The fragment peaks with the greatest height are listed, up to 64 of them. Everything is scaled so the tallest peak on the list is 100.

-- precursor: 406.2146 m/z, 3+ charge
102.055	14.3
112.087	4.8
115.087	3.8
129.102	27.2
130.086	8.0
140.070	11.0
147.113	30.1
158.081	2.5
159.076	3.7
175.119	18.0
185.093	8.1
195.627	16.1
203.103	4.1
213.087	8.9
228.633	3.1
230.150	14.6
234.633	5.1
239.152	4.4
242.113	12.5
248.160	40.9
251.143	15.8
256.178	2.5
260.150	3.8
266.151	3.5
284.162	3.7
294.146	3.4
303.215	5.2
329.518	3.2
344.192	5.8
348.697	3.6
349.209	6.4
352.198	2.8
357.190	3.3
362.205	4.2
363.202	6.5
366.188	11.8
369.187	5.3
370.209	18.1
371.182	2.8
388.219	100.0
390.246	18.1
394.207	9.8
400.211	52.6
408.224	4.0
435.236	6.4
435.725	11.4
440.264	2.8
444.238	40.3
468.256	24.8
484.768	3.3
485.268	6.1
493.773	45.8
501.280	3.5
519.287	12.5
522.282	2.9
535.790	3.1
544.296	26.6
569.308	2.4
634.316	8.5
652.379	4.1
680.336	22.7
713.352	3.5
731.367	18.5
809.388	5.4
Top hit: ETVRPDESKR [0.99]
Mods: none
Formula: C49H85N17O19
Mass error: +1.0 ppm
Backbone bonds with an ion: 9 of 9
Labelled peaks:
102.055	a_1
112.087	immonium R-NH3
175.119	y_1
195.627	y_3(2+)
203.103	a_2
213.087	b_2-H2O
234.633	b_4-H2O(2+)
251.143	y_4-H2O(2+)
256.178	int. VR
260.150	y_4(2+)
303.215	y_2
329.518	y_8(3+)
363.202	y_9(3+)
366.188	y_6(2+)
369.187	int. RPD
390.246	y_3
400.211	p-H2O(3+)
435.236	y_7-H2O(2+)
435.725	y_7-NH3(2+)
444.238	y_7(2+)
468.256	b_4-H2O
484.768	y_8-H2O(2+)
493.773	y_8(2+)
501.280	y_4-H2O
519.287	y_4
544.296	y_9(2+)
634.316	y_5
680.336	b_6-H2O
713.352	y_6-H2O
731.367	y_6

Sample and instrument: This sample is of Akkermansia muciniphila ATCC BAA-835 origin. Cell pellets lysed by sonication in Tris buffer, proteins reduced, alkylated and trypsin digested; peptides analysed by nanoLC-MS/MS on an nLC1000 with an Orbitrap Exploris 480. Sample details: strain: MucT (ATCC BAA-835); material: cells; medium: basal medium; treatment: vehicle control; time: 12 h. Digestion protease: trypsin. The instrument was Orbitrap Exploris 480, and the fragmentation method was HCD.